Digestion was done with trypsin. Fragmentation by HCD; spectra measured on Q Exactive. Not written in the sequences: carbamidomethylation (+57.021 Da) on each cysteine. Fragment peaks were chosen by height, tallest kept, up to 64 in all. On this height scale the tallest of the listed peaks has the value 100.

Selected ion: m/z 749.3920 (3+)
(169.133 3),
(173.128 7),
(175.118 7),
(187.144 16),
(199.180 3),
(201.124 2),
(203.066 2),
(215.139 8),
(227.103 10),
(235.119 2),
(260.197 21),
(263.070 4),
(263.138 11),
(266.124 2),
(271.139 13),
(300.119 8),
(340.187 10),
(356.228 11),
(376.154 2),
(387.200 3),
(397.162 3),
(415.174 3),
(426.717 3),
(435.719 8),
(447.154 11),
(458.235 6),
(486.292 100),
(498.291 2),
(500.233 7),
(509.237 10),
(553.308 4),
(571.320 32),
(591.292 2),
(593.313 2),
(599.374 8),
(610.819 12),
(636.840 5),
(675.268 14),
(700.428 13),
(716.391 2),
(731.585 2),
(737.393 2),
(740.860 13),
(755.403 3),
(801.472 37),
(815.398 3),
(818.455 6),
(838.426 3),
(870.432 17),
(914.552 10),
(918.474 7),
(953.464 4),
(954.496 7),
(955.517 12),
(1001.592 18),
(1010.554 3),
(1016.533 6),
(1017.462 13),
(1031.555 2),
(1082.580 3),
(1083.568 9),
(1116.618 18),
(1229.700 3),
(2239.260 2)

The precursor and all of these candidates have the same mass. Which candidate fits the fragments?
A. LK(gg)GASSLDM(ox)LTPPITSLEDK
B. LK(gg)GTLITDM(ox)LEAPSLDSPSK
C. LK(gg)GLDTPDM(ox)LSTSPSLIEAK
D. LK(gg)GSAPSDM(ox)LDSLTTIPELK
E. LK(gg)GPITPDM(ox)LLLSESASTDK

Selected: D, LK(gg)GSAPSDM(ox)LDSLTTIPELK. How many b and y ions match? 4 for A, 1 for B, 2 for C, 17 for D and 2 for E.

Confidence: almost certain, 99%
Peak identities: 173.128 is internal SL-CO | 187.144 is internal LT-CO | 201.124 is internal SL | 203.066 is internal SD | 215.139 is internal LT | 227.103 is internal PE | 260.197 is y2+ | 263.070 is internal DM(ox) | 300.119 is internal PSD | 340.187 is internal IPE | 356.228 is b2+ | 376.154 is internal DM(ox)L | 387.200 is internal K(gg)GS | 426.717 is b8-H2O++ | 435.719 is b8++ | 447.154 is internal PSDM(ox) | 458.235 is internal K(gg)GSA | 486.292 is y4+ | 500.233 is b9-H2O++ | 509.237 is b9++ | 553.308 is b5-H2O+ | 571.320 is b5+ | 599.374 is y5+ | 675.268 is internal PSDM(ox)LD | 700.428 is y6+ | 737.393 is b7-H2O+ | 755.403 is b7+ | 801.472 is y7+ | 815.398 is b15-H2O++ | 838.426 is y15++ | 870.432 is b8+ | 914.552 is y8+ | 953.464 is b9-CH4SO+ | 1001.592 is y9+ | 1017.462 is b9+ | 1116.618 is y10+ | 1229.700 is y11+